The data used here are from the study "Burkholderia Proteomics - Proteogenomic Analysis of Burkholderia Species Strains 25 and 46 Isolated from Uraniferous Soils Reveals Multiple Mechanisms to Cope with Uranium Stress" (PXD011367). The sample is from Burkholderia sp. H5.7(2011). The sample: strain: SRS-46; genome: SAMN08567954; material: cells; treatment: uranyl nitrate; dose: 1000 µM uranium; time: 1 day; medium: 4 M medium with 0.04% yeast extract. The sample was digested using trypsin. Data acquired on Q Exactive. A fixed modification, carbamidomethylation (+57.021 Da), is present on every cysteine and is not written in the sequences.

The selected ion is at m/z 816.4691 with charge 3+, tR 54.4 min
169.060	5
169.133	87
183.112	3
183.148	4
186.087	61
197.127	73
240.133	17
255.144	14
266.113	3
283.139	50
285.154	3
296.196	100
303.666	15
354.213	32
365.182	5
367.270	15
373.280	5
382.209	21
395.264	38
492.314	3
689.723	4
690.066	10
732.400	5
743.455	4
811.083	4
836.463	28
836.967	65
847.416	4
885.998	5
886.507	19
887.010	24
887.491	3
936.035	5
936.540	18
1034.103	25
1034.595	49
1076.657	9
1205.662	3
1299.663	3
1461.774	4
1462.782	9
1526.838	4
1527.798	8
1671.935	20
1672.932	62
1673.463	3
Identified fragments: 373.280 [y3]; 743.455 [y7]; 1461.774 [y14]; 1671.935 [y16]; 836.463 [y16 2+]; 885.998 [y17 2+]; 186.087 [b2]; 283.139 [b3]; 382.209 [b4]; 169.060 [b2-NH3]; 266.113 [b3-NH3]; 365.182 [b4-NH3]; 255.144 [a3]; 354.213 [a4]; 296.196 [internal-VPV]; 395.264 [internal-VPVV]; 492.314 [internal-PVPVV]
Top hit: ANPVPVVVPIGAEEGFKGVVDLIK
Reliability: 90%
Chemical formula: C114H187N27O32 | Calculated monoisotopic mass: 2446.3835 Da | Mass error: +0.8 ppm | Intensity explained: 42% | Cleavages seen: 8 of 23 | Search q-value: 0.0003 | Protein: Elongation factor G (fusA, A0A0J5VT33) | Precursor neutral mass: 2446.385 Da | Stretches of unproven order: A1-N2, P5-V7, P9-I10, G11-K17, G18-D21, L22-K24